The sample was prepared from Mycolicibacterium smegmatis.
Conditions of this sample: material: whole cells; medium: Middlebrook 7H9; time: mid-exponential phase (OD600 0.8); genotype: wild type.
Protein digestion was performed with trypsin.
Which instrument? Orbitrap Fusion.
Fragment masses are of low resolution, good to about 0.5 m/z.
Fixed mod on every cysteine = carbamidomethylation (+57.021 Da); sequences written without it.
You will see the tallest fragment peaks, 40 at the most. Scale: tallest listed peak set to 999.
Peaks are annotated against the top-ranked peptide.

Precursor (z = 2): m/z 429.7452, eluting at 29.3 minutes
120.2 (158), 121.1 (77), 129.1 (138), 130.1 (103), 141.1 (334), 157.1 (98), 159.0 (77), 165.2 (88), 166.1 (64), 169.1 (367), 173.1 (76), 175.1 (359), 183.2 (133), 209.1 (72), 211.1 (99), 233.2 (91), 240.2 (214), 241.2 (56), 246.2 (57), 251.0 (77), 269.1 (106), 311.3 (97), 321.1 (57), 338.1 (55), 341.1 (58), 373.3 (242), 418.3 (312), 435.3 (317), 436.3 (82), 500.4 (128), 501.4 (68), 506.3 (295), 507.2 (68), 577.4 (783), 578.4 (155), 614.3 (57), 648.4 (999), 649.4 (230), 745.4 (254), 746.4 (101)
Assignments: {"175.1": "y1", "338.1": "y2", "435.3": "y3", "506.3": "y4", "577.4": "y5", "648.4": "y6", "745.4": "y7", "373.3": "y7++", "211.1": "b2", "157.1": "y1-H2O", "321.1": "y2-NH3", "418.3": "y3-NH3", "183.2": "a2", "436.3": "y3 iso1", "507.2": "y4 iso1", "578.4": "y5 iso1", "649.4": "y6 iso1", "746.4": "y7 iso1"}
Proposed peptide: LPAAAPYR
Confidence: 99%
Chemical formula: C40H63N11O10
Matched intensity: 64%
Cleavages seen: 7 of 7
Protein match: Linear gramicidin synthetase subunit D (mps2, Q3L891)
Position in protein: 1251-1258
Residues whose order the peaks leave open: none